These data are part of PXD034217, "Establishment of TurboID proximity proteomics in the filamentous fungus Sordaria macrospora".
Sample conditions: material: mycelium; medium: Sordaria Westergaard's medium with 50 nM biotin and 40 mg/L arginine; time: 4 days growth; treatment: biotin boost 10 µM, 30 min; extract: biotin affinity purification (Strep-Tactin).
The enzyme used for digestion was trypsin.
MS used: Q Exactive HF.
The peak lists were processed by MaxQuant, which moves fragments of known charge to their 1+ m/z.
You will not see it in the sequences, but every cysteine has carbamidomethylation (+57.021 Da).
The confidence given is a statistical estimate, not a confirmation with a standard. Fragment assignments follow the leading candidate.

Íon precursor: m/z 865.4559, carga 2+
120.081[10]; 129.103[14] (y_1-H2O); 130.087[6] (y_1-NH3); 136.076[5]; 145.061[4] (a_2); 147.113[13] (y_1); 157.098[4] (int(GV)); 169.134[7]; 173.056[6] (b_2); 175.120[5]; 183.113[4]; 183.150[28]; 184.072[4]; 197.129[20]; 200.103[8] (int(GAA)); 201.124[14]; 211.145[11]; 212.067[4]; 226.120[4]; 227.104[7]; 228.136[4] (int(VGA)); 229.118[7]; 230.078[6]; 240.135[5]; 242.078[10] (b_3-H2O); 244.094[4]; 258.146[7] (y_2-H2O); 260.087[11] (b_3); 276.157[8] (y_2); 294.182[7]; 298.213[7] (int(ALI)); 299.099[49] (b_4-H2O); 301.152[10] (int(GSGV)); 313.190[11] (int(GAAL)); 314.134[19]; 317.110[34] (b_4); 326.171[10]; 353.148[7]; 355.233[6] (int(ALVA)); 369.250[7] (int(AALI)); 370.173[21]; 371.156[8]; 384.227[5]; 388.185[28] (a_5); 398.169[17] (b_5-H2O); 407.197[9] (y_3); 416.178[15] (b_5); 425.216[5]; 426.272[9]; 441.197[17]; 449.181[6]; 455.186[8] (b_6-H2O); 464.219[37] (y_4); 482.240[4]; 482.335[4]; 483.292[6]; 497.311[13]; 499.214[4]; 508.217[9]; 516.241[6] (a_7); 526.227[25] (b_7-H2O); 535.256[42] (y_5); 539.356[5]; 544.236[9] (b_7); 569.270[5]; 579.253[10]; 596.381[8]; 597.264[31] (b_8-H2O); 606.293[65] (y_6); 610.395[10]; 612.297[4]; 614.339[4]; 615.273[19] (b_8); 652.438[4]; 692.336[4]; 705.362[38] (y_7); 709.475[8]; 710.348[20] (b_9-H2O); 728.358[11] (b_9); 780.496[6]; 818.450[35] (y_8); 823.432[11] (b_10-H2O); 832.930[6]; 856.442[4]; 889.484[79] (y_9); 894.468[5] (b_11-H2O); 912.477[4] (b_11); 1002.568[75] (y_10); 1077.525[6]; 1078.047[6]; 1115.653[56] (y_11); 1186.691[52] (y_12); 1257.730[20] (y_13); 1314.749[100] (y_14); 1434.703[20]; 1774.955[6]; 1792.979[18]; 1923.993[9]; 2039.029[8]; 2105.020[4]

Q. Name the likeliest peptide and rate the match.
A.
- DGSGVGAALIALVAAGMEK (probable)

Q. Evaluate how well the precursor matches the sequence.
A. By calculation the m/z is 865.4613, which means an error of -6.2 ppm.

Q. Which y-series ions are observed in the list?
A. y1, y2, y3, y4, y5, y6, y7, y8, y9, y10, y11, y12, y13 and y14.